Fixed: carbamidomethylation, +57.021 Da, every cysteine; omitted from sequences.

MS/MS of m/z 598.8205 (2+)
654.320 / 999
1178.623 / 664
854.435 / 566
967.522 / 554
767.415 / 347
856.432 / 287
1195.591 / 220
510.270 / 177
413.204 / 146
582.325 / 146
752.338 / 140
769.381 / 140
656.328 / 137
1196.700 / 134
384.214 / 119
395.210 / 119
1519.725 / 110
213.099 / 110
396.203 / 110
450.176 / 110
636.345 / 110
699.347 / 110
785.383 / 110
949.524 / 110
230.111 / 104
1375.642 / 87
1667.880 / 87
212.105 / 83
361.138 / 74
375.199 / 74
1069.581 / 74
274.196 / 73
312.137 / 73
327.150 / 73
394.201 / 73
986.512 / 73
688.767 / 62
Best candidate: QTLSLGSFTSR
Confidence: 99%
Modifications: none
Formula: C51H85N15O18
Error: +5.6 ppm
Explained intensity: 50%
Backbone bonds with an ion: 5 of 10
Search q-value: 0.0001
Residues the ladder does not order: Q1-T2, G6-S7, F8-R11
Annotation: b2-18 at 212.11, b2 at 230.11, y7-18(2+) at 375.20, y7(2+) at 384.21, b4-17 at 413.20, y4 at 510.27, b6-18 at 582.33, y6 at 654.32, y7 at 767.42, y8 at 854.44, y9-18 at 949.52, y9 at 967.52

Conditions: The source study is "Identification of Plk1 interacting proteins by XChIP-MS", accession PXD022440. The material is from Xenopus laevis. Experimental condition: material: chromatin immunoprecipitate from sperm nuclei replicated in egg extract; extract: formaldehyde cross-linked chromatin immunoprecipitation, in-gel tryptic digest. The proteins underwent trypsin digestion. Run on TripleTOF 4600.